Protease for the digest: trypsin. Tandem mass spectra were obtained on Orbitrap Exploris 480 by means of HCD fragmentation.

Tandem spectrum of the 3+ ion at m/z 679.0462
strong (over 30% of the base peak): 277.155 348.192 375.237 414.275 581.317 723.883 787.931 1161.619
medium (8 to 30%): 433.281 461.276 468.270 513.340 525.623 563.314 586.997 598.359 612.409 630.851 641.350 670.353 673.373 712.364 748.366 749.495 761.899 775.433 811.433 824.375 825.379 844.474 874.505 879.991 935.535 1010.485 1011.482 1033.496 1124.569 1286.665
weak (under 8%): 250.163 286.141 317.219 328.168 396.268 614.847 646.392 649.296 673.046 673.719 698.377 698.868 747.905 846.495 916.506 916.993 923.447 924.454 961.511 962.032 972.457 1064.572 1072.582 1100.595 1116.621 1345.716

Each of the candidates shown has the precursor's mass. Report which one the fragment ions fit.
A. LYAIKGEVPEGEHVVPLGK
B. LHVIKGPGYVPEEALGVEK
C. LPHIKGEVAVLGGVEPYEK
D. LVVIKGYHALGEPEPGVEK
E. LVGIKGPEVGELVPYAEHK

A, i.e. LYAIKGEVPEGEHVVPLGK. Matched b and y ions: 27 for A, 1 for B, 10 for C, 1 for D and 2 for E.

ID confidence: 99%
Marked peaks:
348.192: b3
414.275: y4
581.317: y11²⁺
277.155: b2
787.931: y15²⁺
1161.619: y11
723.883: y14²⁺
375.237: y7²⁺
811.433: b15²⁺
586.997: y17³⁺
712.364: b13²⁺
641.350: y18³⁺
468.270: y9²⁺
874.505: b8
513.340: y5
879.991: y17²⁺
761.899: b14²⁺
612.409: y6
433.281: a4
461.276: b4
673.373: precursor-NH3³⁺
844.474: y16²⁺
775.433: b7
630.851: y12²⁺
563.314: y16³⁺
935.535: y9
1286.665: b12
673.046: precursor-H2O³⁺
317.219: y3
286.141: GEV internal
649.296: PEGEHV internal
916.506: b17²⁺
1064.572: y10
1100.595: b10
646.392: b6